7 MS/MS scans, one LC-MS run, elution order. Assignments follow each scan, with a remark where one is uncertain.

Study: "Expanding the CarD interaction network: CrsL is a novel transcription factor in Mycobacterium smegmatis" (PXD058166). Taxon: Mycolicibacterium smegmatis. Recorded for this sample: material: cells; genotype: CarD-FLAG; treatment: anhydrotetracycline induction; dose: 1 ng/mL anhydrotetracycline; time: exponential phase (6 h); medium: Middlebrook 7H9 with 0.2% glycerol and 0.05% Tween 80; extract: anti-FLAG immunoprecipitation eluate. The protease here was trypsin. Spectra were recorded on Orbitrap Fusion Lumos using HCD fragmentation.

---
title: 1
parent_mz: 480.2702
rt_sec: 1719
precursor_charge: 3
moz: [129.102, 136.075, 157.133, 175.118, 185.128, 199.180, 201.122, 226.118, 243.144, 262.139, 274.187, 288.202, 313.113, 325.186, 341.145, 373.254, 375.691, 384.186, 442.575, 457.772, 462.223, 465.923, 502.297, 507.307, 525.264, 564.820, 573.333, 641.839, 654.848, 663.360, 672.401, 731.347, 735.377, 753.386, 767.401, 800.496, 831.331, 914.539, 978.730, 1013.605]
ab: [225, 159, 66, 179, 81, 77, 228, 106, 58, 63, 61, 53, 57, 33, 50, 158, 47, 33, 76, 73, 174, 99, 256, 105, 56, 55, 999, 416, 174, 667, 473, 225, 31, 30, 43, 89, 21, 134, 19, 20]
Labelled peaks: 175.118 y(1) +R, 274.187 y(2) +V, 373.254 y(3) +V, 502.297 y(4) +E, 573.333 y(5) +A, 672.401 y(6) +V, 800.496 y(7) +K, 914.539 y(8) +N, 457.772 y(8)²⁺, 1013.605 y(9) +V, 507.307 y(9)²⁺, 564.820 y(10)²⁺ +D, 663.360 y(13)²⁺ +AS[Dehydrated]G, 442.575 y(13)³⁺, 185.128 b(2) +LA, 525.264 b(6), 767.401 b(8) +NK, 654.848 y(13)-NH3²⁺, 375.691 b(8)-NH3²⁺, 157.133 a(2), 243.144 int. NK, 313.113 int. AS[Dehydrated]GD, 341.145 int. S[Dehydrated]GDV
Best match: LAS[Dehydrated]GDVNKVAEVVR
Match probability: 0.80
Competing matches: LASGD[Dehydrated]VNKVAEVVR [0.05]
These differ only in where the modification sits.
Protein's organism: Mycolicibacterium smegmatis

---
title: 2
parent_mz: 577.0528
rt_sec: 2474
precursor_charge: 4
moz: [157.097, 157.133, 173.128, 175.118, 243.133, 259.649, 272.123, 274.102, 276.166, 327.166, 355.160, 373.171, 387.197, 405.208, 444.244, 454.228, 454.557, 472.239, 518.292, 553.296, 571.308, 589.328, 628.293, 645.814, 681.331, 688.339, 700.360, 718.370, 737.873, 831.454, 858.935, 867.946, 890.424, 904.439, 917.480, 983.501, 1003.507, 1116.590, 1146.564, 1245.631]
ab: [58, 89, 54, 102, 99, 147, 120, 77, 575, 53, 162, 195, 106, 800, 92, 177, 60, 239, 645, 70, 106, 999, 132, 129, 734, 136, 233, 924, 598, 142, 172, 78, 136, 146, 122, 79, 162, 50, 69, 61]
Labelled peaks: 175.118 y(1) +R, 276.166 y(2) +T, 405.208 y(3) +E, 518.292 y(4) +I, 259.649 y(4)²⁺, 589.328 y(5) +A, 718.370 y(6) +E, 831.454 y(7) +I, 867.946 y(15)²⁺, 917.480 y(16)²⁺ +V, 157.097 b(2) +VG, 272.123 b(3) +D, 373.171 b(4) +T, 472.239 b(5) +V, 571.308 b(6) +V, 645.814 b(12)²⁺, 681.331 b(13)²⁺ +A, 454.557 b(13)³⁺, 737.873 b(14)²⁺ +L, 858.935 b(16)²⁺ +IE, 387.197 y(3)-H2O, 700.360 y(6)-H2O, 355.160 b(4)-H2O, 454.228 b(5)-H2O, 553.296 b(6)-H2O, 444.244 a(5), 243.133 int. IE, 274.102 int. GDT, 628.293 int. PHH[Carbamidomethyl]GAA
Best match: VGDTVVYPHH[Carbamidomethyl]GAALIEAIETR
Match probability: 0.35
Competing matches: VGDTVVYPH[Carbamidomethyl]HGAALIEAIETR [0.35]
These differ only in where the modification sits.

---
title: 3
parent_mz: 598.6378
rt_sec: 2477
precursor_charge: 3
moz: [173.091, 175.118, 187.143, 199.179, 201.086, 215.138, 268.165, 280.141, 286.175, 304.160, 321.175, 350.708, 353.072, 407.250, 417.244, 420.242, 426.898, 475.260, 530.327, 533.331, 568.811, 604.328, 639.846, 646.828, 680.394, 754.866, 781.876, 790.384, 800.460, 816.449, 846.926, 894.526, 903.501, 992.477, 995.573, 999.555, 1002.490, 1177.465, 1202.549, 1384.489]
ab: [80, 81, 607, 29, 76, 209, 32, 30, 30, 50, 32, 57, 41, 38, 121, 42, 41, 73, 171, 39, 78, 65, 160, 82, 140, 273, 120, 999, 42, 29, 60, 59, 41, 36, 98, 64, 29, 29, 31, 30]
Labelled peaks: 175.118 y(1) +R, 304.160 y(2) +E, 417.244 y(3) +I, 530.327 y(4) +I, 800.460 y(7) +GNV, 646.828 y(12)²⁺, 754.866 y(14)²⁺ +TD, 790.384 y(15)²⁺ +A, 846.926 y(16)²⁺ +L, 215.138 b(2) +TL, 286.175 b(3) +A, 781.876 y(15)-NH3²⁺, 268.165 b(3)-H2O, 187.143 a(2), 173.091 int. AT
Best match: TLATDAVDANGNVIIER plus a sodium ion in place of a proton (+21.982 Da), site not determined
Match probability: 0.90
Protein's organism: Mycolicibacterium smegmatis

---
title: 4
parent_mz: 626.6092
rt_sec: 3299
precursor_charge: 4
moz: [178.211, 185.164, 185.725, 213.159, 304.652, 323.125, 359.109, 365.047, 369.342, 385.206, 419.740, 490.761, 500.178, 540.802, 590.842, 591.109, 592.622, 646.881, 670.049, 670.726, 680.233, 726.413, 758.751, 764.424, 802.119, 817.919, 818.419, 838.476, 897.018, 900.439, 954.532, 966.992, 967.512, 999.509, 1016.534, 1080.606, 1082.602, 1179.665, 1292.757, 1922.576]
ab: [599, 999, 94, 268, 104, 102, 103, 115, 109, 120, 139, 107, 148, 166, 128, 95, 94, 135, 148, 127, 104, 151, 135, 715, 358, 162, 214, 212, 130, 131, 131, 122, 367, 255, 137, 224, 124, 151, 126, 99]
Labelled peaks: 838.476 y(7), 419.740 y(7)²⁺, 967.512 y(8) +E, 1080.606 y(9) +I, 540.802 y(9)²⁺, 1179.665 y(10) +V, 1292.757 y(11) +I, 646.881 y(11)²⁺, 764.424 y(21)³⁺, 802.119 y(22)³⁺ +I, 213.159 b(2) +VI, 385.206 b(4) +N[Deamidated]G, 185.164 a(2)
Best match: VIN[Deamidated]GLVDKGNTVIVIEHNLDVIK
Match probability: 0.75
Competing matches: VINGLVDKGN[Deamidated]TVIVIEHNLDVIK [0.10]
These differ only in where the modification sits.
Protein's organism: Mycolicibacterium smegmatis

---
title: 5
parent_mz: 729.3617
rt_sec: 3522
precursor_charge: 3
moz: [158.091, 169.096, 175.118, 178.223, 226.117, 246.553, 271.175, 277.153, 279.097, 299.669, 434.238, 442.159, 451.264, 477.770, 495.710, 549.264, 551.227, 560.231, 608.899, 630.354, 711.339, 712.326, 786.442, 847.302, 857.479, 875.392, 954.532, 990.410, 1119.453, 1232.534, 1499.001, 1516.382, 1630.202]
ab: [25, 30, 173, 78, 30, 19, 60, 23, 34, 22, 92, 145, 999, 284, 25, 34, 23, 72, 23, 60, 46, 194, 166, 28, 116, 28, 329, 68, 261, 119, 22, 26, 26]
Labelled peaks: 175.118 y(1) +R, 630.354 y(5), 786.442 y(7) +GV, 857.479 y(8) +A, 954.532 y(9) +P, 477.770 y(9)²⁺, 875.392 b(7), 990.410 b(8) +D, 495.710 b(8)²⁺, 1119.453 b(9) +E, 560.231 b(9)²⁺, 1232.534 b(10) +L, 158.091 y(1)-NH3, 551.227 b(9)-H2O²⁺, 169.096 int. PA, 226.117 int. PAG
Best match: [Delta:H(2)C(2)]-VFSREDDDELPAGVNELVR
Match probability: 0.30

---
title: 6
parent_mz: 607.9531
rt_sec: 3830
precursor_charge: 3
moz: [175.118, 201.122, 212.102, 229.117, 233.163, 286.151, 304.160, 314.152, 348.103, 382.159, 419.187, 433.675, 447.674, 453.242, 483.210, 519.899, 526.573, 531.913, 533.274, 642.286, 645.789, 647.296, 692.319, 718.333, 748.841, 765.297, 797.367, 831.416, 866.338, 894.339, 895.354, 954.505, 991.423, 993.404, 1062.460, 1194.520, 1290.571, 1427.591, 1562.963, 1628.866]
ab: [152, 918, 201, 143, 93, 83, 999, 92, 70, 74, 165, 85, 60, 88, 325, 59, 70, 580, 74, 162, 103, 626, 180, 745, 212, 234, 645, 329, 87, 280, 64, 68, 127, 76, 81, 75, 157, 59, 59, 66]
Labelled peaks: 175.118 y(1) +R, 304.160 y(2) +E, 419.187 y(3) +D, 647.296 y(5) +DL, 718.333 y(6) +A, 831.416 y(7) +L, 642.286 y(11)²⁺, 748.841 y(13)²⁺ +NV, 797.367 y(14)²⁺ +P, 531.913 y(14)³⁺, 229.117 b(2) +DI, 991.423 b(9), 1290.571 b(12) +LAD, 286.151 y(2)-H2O, 201.122 a(2), 212.102 int. PN
Best match: DIPNVSDEVLADLDER with a sodium ion in place of a proton (+21.982 Da); the site is not settled
Match probability: 0.90
Protein's organism: Mycolicibacterium smegmatis

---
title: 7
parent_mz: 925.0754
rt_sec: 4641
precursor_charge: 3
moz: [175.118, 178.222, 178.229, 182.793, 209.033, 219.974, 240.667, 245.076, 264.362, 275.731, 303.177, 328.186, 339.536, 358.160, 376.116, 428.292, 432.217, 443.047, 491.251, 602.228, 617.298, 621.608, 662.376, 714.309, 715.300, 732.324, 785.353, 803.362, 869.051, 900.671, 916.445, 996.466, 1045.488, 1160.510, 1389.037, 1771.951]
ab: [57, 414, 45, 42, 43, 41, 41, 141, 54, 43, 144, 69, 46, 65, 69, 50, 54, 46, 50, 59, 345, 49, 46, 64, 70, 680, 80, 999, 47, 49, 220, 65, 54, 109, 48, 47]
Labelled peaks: 175.118 y(1) +R, 303.177 y(2) +Q, 432.217 y(3) +E, 617.298 y(5) +GQ, 732.324 y(6) +N[Deamidated], 803.362 y(7) +A, 916.445 y(8) +I, 1045.488 y(9) +E, 1160.510 y(10) +D, 328.186 b(3) +LVD, 491.251 b(4) +Y, 996.466 b(9), 714.309 y(6)-H2O, 715.300 y(6)-NH3, 785.353 y(7)-H2O, 245.076 int. ED, 358.160 int. DEL, 376.116 int. MED
Best match: LVDYDFTAAMEDELDEIAN[Deamidated]GQEQR
Match probability: 0.99
Protein's organism: Mycolicibacterium smegmatis